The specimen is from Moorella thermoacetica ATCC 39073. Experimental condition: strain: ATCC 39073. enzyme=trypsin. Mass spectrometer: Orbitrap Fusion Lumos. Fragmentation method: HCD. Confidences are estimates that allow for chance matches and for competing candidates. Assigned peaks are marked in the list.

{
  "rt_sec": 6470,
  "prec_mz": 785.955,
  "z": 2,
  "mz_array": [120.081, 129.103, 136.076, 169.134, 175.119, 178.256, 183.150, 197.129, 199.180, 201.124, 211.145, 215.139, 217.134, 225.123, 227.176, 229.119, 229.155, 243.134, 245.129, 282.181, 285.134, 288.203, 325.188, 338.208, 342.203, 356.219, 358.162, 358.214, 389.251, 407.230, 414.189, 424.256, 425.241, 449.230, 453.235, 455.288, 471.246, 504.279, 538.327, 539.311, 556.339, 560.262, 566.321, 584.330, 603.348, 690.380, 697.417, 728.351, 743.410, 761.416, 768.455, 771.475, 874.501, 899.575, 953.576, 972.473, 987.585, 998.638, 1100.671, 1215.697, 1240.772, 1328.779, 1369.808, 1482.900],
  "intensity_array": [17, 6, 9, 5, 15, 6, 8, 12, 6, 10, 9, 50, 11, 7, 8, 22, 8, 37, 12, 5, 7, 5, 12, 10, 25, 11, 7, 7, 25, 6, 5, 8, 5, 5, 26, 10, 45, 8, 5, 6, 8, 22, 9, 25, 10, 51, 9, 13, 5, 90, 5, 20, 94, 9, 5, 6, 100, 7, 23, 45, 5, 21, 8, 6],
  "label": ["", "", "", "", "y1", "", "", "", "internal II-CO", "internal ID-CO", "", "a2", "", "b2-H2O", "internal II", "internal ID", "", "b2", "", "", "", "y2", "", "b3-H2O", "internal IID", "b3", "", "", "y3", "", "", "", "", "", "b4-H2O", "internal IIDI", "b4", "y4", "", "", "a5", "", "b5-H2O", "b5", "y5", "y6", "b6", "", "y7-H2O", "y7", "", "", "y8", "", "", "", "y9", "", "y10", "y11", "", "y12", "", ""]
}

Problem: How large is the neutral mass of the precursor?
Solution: Multiplying (m/z − 1.00728) by 2 gives a neutral mass of 1569.895 Da.

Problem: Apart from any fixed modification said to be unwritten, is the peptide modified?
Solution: None.

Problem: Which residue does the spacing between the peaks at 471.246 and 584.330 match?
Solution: Observed difference: 113.084. Matching residue: leucine or isoleucine (L/I). Residue mass: 113.084.

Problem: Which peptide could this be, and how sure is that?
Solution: EIIDILLASVDTLR
Assignment confidence: 99%
Probably co-isolated: HFFQPAPFLFPLNVIEELVKPVSLSLR (4+, m/z 785.20): b2 285.134, b4 560.262, b6 728.351, y7 771.475, y8 899.575, b8 972.473, y9 998.638, y11 1240.772, y12 1369.808, y13 1482.900